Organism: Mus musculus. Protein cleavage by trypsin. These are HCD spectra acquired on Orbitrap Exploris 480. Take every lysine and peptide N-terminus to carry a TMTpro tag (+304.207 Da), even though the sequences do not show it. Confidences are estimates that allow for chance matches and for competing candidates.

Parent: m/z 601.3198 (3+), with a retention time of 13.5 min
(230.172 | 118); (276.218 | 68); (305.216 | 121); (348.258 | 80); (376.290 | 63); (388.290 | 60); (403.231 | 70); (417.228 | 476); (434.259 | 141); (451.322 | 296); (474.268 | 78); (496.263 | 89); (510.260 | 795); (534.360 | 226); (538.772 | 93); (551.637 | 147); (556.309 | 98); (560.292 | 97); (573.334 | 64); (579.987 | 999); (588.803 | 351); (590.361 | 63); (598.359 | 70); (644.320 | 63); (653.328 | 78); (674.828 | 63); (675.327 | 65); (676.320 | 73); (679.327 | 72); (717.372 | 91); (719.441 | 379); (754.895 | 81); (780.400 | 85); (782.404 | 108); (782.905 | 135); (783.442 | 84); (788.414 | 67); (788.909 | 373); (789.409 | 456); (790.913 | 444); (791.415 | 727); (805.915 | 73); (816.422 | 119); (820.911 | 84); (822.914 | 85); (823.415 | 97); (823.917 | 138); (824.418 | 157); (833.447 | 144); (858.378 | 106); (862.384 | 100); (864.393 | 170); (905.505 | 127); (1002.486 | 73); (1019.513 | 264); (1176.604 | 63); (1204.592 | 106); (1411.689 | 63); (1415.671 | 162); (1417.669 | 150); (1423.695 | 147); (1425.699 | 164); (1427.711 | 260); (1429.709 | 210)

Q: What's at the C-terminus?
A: Residue: lysine (K).

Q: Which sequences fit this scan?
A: ERQDADGQM[Oxidation]K
Confidence: 0.99
Other possibilities: none in contention

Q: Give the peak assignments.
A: 305.216: tag ion, 417.228: b4++, 434.259: b1, 451.322: y1, 510.260: b6++, 534.360: y2-CH4SO, 538.772: b7++, 573.334: b2-NH3, 579.987: parent-CH4SO+++, 590.361: b2, 598.359: y2, 676.320: b9++, 719.441: y4-CH4SO, 783.442: y4, 816.422: b4-NH3, 833.447: b4, 905.505: y6-CH4SO, 1002.486: b6-NH3, 1019.513: b6, 1176.604: a8, 1204.592: b8

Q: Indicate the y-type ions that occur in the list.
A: y1, y2 and y4.

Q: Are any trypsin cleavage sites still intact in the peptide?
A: 1 skipped, after R2.